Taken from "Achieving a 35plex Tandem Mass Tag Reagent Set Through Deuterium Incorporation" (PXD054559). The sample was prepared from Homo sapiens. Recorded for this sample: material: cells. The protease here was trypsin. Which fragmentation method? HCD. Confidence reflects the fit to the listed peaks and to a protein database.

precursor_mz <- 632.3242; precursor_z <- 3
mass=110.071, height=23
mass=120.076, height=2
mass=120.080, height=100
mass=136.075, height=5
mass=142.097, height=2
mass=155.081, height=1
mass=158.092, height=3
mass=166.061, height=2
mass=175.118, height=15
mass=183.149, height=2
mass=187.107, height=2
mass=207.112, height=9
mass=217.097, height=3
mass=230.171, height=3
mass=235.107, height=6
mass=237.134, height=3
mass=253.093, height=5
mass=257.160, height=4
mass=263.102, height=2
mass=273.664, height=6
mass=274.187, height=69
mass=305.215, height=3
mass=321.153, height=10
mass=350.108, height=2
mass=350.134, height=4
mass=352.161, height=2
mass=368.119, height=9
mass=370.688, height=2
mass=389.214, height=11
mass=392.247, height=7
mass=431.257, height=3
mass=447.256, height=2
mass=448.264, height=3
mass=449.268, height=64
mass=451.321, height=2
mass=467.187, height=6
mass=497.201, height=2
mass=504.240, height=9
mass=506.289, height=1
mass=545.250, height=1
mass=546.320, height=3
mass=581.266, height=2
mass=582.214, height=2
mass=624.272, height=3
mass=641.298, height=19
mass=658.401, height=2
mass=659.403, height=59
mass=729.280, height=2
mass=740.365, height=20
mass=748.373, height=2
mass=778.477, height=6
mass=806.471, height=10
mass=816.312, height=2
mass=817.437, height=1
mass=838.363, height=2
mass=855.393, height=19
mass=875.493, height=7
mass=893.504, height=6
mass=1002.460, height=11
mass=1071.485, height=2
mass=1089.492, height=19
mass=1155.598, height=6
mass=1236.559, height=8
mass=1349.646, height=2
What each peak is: 175.118: y1+ +R; 274.187: y2+ +V; 389.214: y3+ +D; 504.240: y4+ +D; 641.298: y5+ +H; 321.153: y5++; 740.365: y6+ +V; 370.688: y6++; 855.393: y7+ +D; 1002.460: y8+ +F; 1089.492: y9+ +S; 545.250: y9++; 1236.559: y10+ +F; 1349.646: y11+ +L; 392.247: b1+ +(+304.21)-S; 449.268: b2+ +G; 546.320: b3+ +P; 659.403: b4+ +L; 806.471: b5+ +F; 893.504: b6+ +S; 1155.598: b8+ +FD; 158.092: y1-NH3+; 257.160: y2-NH3+; 624.272: y5-NH3+; 838.363: y7-NH3+; 1071.485: y9-H2O+; 431.257: b2-H2O+; 875.493: b6-H2O+; 778.477: a5+; 155.081: int GP; 207.112: int FS-CO; 217.097: int FS-H2O; 235.107: int FS; 237.134: int VH; 253.093: int HD; 263.102: int FD; 350.134: int SFD; 352.161: int DVH; 368.119: int HDD; 467.187: int DVHD; 497.201: int FSFD; 110.071: imm. H; 120.080: imm. F; 305.215: cleaved tag
Assignment: (+304.21)-SGPLFSFDVHDDVR [99%]
PTMs: a TMTpro tag on the N-terminus
Mass error: -2.0 ppm
Explained intensity: 92%
Bonds covered: 13 of 13
Source protein: Protein FAM50B (FAM50B, Q9Y247)
Position in protein: 262-275
Taxon: Homo sapiens
Residues the ladder does not order: none